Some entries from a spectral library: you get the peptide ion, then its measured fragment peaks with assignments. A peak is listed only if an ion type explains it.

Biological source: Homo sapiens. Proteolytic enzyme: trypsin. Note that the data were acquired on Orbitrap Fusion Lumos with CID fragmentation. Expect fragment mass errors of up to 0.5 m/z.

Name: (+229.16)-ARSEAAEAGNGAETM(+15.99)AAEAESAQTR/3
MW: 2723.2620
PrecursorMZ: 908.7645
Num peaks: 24
562.33 191 y5+
622.34 171 b11++
657.77 259 b12++
691.24 145 y6+
722.34 419 b13++
762.36 313 y7+
763.90 200 b14-H2O++
772.76 242 b14++
846.46 386 b15++ or y17-H2O++
881.75 999 b16++
891.35 274 y8+ or y18++
917.53 70 b17++
962.45 332 y9+
963.46 69 y9+ M+1
981.85 249 b18++ or y20-H2O++
1015.54 76 b8+
1033.43 321 y10+
1072.58 70 b9+
1082.03 240 b20++ or y22-H2O++
1180.49 97 y11+
1186.53 108 b10+
1281.57 123 y12+
1314.62 58 b12+
1410.58 102 y13+
Confidence: 0.99

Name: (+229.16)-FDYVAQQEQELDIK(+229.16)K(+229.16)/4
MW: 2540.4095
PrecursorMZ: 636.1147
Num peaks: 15
376.28 295 y1+
481.42 584 y4++
538.02 664 y5++
602.51 568 y6++
605.86 589 b8++
655.34 101 b3+
666.58 999 y7++
731.01 643 y8++
734.53 881 b10++
754.41 515 b4+
755.45 152 b4+ M+1
795.16 576 y9++
825.54 332 b5+
826.55 98 b5+ M+1
953.47 274 b6+
Confidence: 0.99

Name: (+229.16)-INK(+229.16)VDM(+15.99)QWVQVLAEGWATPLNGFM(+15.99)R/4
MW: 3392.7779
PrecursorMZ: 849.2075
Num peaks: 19
476.34 41 y8++
640.29 55 y5+
652.63 44 b7++
786.45 530 a3+
795.18 202 b9++
859.23 127 b10++
908.80 458 b11++
951.44 421 y8+
952.50 219 y8+ M+1
965.32 382 b12++
1000.87 316 b13++
1004.56 137 y9-H2O+
1022.52 151 y9+
1023.49 87 y9+ M+1
1065.00 157 b14++
1093.90 999 b15++
1187.00 107 b16++
1222.52 83 b17++
1273.03 151 b18++
Confidence: 0.99

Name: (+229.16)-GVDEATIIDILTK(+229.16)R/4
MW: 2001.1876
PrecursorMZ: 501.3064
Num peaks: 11
259.21 43 a1+
287.17 285 b1+
358.24 412 a2+
386.25 999 b2+
449.36 42 b7-H2O++
473.29 38 a3+
483.20 40 b3-H2O+
484.13 17 b3-H2O+ M+1
544.53 113 y7++
600.98 28 y8++
685.60 40 b11++
Confidence: 0.99